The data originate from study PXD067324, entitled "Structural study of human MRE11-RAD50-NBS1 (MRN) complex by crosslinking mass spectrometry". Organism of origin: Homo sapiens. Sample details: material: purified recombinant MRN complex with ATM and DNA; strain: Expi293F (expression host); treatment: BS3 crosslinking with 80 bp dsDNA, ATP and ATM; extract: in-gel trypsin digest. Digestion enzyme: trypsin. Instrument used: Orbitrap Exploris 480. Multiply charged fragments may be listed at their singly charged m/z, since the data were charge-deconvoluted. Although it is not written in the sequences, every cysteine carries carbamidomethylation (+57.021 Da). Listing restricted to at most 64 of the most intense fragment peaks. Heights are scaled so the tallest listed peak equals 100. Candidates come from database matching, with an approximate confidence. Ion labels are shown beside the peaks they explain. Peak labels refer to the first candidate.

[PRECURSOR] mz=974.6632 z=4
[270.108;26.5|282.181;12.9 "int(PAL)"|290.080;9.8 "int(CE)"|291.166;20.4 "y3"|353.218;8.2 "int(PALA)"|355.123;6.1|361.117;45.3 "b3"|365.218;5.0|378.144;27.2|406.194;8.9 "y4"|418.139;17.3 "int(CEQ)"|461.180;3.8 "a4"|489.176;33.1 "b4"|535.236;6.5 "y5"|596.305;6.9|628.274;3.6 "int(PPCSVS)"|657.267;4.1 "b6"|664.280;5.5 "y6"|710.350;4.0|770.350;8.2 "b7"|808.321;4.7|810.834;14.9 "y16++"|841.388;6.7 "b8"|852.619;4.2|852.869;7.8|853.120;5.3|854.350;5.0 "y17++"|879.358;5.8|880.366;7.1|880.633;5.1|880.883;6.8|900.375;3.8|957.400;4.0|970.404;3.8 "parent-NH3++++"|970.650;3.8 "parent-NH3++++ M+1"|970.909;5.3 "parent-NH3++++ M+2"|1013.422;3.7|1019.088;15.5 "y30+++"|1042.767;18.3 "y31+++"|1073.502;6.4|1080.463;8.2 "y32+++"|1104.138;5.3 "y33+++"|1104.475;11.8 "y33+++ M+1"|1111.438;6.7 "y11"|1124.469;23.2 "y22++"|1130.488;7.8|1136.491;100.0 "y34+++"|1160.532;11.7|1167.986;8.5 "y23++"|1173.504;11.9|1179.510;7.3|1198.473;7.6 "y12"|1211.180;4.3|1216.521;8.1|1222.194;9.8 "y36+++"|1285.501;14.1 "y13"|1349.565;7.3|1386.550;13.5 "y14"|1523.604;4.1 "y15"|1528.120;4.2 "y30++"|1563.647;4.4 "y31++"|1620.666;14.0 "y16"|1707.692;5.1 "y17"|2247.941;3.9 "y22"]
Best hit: ACEQPALAGADNPEHSPPCSVSPHTSSGSSSEEEDSGK
ID confidence: near certain
Alternatives: n/a
Elemental formula: C155H239N47O67S2 | Mass error: +1.4 ppm | Matched intensity: 72% | Backbone bonds with an ion: 20 of 37 | Protein: Cell cycle regulator of non-homologous end joining (CYREN, Q9BWK5) | Protein positions: 78-115 | Protein's organism: Homo sapiens | Residues the ladder does not order: A1-C2, G9-H15, P17-V21, G28-E32, S36-K38